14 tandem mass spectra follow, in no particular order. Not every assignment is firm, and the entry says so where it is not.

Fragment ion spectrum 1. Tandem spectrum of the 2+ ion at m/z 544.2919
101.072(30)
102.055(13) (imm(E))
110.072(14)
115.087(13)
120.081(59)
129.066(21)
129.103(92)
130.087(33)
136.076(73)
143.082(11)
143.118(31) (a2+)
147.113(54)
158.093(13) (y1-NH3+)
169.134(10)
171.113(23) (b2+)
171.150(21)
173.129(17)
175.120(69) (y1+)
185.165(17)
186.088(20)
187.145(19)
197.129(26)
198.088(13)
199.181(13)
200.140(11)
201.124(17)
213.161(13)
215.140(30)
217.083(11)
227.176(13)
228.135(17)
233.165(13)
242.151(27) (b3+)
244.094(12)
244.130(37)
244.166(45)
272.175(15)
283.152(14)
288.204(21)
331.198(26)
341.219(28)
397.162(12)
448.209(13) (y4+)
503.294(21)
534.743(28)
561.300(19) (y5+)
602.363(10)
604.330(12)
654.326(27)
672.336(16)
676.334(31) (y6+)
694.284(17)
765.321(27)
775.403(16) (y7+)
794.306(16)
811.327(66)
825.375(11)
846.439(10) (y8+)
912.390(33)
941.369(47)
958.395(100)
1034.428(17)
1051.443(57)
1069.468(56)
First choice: GLAAVDIGSER [90%]

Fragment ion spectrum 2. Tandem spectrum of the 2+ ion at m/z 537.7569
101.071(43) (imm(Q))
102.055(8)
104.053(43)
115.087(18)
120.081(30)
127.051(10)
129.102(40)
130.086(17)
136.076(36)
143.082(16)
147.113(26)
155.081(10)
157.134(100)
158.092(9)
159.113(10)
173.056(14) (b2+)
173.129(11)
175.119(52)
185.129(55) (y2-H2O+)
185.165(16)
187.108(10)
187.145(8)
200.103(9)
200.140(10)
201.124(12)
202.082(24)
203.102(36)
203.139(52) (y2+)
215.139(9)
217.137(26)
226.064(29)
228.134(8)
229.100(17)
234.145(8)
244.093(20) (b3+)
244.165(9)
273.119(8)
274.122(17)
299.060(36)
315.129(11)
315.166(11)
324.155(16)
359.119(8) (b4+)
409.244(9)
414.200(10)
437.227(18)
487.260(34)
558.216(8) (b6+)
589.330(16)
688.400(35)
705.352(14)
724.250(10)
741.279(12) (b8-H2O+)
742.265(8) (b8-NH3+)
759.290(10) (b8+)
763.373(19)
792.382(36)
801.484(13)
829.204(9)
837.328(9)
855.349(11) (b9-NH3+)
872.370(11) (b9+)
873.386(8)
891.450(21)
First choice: GDADQASNILA [90%]

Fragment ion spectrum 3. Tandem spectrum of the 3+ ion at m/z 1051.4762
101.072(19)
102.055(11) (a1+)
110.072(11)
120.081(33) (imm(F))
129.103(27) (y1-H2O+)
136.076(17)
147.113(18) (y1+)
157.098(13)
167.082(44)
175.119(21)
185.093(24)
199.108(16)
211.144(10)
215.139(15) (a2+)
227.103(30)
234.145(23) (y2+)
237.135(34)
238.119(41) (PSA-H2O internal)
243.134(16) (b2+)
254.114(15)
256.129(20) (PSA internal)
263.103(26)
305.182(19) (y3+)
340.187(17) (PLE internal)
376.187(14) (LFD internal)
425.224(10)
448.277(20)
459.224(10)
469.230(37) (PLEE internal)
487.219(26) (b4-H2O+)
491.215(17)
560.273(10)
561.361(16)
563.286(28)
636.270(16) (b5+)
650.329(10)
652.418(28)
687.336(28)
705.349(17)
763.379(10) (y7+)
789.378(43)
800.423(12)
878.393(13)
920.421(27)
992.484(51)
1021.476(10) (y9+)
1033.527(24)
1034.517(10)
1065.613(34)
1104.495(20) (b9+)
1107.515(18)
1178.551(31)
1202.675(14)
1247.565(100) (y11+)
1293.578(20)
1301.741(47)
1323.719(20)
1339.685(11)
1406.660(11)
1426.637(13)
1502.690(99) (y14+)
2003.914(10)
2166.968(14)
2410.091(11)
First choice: ELFDMPLEEPSSSSVPSAPEEEEETVASK via the M+2 peak [90%]

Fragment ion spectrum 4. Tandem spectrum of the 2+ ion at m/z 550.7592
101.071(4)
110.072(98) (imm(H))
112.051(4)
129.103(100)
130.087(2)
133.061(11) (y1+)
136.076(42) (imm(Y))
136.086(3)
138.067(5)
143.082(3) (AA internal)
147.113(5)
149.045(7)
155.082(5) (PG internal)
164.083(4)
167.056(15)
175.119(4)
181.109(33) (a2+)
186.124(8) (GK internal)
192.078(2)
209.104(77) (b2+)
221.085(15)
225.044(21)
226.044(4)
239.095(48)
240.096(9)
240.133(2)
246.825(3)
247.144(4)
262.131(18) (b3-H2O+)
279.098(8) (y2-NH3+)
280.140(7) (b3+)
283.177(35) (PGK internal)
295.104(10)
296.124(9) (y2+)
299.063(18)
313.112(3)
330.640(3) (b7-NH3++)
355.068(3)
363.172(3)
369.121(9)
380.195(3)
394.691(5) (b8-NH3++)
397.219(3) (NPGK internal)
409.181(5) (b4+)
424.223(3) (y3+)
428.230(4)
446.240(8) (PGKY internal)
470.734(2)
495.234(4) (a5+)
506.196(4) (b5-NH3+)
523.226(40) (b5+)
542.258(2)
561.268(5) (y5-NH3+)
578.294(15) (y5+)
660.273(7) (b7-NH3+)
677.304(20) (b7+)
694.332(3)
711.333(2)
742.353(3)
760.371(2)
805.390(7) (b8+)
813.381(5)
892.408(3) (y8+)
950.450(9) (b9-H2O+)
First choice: HAAENPGKYN [99%]

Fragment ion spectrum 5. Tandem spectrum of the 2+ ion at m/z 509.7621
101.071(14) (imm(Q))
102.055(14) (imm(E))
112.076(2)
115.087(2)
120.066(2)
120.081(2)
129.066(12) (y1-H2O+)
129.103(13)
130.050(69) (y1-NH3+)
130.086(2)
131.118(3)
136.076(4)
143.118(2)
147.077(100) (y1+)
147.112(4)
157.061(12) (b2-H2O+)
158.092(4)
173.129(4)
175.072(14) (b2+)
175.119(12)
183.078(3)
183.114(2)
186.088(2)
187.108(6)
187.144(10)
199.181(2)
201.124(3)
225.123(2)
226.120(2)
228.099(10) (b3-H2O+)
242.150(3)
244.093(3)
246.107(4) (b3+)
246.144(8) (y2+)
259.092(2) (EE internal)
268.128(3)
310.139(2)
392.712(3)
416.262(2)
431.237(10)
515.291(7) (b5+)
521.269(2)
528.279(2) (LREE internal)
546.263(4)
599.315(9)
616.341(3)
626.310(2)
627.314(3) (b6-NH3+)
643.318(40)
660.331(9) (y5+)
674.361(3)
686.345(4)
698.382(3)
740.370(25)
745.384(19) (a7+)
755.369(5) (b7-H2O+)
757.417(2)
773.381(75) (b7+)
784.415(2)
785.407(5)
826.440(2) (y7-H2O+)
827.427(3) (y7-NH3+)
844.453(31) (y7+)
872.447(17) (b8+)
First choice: SSALREEVQ [99%]

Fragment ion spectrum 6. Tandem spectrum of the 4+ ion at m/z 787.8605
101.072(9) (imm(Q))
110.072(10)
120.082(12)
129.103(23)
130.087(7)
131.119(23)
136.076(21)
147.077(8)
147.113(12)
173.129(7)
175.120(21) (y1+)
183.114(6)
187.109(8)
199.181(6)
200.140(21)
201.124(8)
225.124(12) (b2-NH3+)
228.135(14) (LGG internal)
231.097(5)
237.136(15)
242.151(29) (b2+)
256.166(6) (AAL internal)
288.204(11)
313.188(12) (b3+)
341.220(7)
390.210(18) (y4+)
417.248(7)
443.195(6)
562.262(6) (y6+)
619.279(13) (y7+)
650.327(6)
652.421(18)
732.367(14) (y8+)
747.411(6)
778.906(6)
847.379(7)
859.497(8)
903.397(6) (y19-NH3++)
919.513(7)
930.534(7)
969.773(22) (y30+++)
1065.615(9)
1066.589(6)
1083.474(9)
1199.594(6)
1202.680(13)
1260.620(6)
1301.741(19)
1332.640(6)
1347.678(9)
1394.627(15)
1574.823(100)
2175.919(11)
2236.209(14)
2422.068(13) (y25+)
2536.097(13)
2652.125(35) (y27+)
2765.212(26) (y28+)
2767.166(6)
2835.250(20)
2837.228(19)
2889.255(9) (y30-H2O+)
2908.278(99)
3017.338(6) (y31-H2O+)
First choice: LQAALDDEEAGGRPAMEPGNGSLDLGGDSAGR plus a sodium ion in place of a proton (+21.982 Da), site not determined [40%]; or something else [60%]

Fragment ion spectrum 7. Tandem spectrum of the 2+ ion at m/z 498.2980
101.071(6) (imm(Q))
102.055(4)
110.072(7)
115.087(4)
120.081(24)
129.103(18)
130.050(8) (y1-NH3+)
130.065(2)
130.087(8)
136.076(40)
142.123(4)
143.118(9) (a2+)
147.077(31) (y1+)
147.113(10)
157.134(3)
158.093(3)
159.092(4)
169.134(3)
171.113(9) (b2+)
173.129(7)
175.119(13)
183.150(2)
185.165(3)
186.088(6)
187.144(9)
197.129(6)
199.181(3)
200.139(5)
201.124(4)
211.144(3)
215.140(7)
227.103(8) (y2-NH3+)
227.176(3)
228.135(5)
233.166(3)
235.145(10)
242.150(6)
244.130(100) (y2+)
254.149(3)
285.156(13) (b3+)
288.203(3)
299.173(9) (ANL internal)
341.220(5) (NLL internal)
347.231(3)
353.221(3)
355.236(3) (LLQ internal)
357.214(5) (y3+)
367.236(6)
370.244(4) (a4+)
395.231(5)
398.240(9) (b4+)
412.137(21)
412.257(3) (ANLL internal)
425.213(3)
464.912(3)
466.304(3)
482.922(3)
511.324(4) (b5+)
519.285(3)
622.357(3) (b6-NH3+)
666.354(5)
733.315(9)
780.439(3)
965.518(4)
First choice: VANLLQIPQ [99%]

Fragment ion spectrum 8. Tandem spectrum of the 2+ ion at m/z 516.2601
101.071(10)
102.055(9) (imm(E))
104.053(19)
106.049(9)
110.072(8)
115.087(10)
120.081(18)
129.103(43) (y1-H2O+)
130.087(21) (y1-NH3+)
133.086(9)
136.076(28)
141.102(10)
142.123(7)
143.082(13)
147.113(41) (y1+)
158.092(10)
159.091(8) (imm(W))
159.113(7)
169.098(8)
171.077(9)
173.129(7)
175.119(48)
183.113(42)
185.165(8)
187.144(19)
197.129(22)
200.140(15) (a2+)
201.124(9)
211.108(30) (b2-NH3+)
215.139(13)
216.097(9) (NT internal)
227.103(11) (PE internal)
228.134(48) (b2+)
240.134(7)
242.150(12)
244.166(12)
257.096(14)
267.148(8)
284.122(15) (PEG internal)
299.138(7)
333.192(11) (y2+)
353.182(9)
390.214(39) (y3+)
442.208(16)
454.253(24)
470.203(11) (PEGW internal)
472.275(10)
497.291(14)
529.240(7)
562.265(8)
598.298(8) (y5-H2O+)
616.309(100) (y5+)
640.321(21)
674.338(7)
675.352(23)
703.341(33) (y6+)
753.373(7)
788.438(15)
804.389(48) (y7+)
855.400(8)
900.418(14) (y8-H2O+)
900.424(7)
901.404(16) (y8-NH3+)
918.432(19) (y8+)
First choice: LNTSPEGWK [99%]

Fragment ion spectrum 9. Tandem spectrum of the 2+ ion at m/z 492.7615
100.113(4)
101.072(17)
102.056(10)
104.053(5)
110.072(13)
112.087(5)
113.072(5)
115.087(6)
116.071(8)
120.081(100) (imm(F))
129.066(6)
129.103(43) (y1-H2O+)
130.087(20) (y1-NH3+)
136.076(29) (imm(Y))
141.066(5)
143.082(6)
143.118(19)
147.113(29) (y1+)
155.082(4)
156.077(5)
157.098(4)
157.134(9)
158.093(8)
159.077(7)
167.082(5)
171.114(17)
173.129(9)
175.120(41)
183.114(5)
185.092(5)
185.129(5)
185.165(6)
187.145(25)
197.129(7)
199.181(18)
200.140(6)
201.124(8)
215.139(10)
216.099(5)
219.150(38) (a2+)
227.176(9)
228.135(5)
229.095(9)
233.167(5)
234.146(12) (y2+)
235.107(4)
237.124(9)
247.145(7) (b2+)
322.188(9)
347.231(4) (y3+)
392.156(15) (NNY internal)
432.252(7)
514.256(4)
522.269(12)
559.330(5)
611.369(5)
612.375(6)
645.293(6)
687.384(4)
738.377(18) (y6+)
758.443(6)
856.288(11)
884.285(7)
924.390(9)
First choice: FVNNYLSK [55%]; or something else [45%]

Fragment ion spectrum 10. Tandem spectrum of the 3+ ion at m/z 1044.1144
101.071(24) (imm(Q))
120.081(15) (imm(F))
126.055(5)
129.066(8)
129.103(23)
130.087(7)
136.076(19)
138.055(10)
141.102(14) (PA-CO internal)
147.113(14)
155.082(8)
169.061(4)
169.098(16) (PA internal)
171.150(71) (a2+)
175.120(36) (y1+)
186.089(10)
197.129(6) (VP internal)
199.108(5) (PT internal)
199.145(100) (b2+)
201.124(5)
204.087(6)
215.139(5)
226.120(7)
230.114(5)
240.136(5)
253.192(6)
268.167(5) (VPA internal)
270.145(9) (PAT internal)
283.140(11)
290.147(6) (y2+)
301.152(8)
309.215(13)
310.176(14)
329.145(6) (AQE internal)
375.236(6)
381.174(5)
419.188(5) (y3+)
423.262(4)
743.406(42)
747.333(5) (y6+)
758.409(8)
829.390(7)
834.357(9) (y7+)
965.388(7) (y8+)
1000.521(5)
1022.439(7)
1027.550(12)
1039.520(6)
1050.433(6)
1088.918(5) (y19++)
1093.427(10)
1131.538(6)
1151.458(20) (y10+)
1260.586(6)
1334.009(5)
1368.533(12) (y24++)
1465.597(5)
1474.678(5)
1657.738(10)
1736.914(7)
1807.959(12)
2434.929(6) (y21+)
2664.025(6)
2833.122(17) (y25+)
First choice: VVVPATEEEAEVDEFPTDGEMSAQEEDR and a sodium ion in place of a proton (+21.982 Da), position not fixed by the fragments [40%]; or something else [60%]

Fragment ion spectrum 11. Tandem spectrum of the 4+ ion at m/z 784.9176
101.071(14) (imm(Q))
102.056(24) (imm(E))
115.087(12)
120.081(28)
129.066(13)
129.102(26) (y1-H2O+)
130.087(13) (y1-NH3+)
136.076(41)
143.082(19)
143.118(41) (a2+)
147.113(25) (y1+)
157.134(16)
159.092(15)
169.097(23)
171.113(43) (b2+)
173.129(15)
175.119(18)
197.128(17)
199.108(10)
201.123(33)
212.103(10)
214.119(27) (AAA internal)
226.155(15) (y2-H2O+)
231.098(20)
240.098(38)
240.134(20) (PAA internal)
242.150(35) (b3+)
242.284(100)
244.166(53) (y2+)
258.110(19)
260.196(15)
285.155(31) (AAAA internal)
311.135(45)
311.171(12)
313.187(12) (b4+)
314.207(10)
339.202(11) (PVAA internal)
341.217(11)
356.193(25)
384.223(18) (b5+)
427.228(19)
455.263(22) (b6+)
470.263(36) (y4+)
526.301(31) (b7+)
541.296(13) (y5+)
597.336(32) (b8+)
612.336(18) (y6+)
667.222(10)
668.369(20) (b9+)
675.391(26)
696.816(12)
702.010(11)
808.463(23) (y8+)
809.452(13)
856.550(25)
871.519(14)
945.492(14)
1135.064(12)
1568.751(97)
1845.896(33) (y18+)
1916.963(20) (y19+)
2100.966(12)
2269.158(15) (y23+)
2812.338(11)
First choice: AVAAAAAAAVTPAAIAAATTTLAQEEPVAAPEPK and a sodium ion in place of a proton (+21.982 Da), position not fixed by the fragments [90%]

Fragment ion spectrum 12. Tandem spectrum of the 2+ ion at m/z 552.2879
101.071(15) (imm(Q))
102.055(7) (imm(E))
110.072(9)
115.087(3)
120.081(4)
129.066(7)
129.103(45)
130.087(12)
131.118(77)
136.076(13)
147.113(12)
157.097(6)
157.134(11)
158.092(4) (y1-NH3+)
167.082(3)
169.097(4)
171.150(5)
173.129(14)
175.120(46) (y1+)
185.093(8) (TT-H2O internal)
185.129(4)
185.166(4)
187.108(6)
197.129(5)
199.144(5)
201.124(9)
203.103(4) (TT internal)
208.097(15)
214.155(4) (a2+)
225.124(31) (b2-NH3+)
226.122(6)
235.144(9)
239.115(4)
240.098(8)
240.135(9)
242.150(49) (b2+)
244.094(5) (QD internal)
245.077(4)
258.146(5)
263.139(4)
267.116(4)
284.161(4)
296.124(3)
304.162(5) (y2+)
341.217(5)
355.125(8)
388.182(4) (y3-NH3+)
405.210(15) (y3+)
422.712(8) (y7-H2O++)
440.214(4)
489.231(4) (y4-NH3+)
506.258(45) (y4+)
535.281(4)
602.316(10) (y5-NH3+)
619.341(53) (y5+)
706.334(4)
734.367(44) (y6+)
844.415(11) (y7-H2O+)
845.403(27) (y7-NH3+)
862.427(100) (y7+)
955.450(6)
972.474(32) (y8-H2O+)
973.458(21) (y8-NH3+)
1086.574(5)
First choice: LQQDITTER [99%]

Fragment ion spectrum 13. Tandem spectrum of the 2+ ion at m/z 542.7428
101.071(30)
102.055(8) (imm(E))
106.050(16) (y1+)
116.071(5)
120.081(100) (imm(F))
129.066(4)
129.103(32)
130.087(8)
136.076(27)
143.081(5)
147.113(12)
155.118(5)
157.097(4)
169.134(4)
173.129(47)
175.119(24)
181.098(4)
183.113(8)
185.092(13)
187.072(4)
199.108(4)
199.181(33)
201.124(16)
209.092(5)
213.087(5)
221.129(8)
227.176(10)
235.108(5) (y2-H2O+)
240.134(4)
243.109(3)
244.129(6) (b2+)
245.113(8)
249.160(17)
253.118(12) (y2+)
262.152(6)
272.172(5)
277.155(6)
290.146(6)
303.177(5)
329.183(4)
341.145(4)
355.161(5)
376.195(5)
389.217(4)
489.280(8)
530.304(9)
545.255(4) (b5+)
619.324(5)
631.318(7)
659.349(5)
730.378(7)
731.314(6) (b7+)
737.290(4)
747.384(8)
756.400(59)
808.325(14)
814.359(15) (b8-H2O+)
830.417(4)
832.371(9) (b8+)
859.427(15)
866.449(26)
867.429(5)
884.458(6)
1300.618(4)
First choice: KDTEAGETFS [85%]; or something else [15%]

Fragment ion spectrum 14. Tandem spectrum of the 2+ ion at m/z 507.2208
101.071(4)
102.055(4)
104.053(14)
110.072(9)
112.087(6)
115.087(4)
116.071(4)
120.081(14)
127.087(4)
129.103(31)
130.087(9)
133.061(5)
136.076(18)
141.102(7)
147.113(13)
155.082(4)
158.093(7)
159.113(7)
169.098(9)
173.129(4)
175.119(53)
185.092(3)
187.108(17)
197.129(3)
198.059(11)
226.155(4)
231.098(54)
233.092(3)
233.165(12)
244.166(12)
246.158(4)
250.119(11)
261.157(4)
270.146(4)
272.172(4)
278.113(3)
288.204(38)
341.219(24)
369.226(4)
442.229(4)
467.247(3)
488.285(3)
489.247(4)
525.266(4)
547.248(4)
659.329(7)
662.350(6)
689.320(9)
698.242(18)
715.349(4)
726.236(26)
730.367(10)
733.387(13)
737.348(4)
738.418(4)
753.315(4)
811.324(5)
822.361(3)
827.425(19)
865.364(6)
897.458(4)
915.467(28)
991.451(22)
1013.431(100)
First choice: unidentified

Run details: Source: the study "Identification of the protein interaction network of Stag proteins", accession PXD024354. Organism(s): Homo sapiens. The study maps chromatin-bound STAG1 (SA1) interaction partners in HCT116 cells with and without acute auxin-induced RAD21 (cohesin) degradation. SA1 immunoprecipitations from untreated, auxin-treated, control siRNA and SA1 siRNA cells, plus IgG mock pulldowns, were compared by label-free quantification in three biological replicates. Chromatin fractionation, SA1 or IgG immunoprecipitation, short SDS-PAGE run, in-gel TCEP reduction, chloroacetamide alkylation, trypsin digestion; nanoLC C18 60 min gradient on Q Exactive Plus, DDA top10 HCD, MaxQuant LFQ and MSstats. Digestion was done with trypsin. Where isotope peaks gave a fragment's charge, it was converted to its singly charged m/z.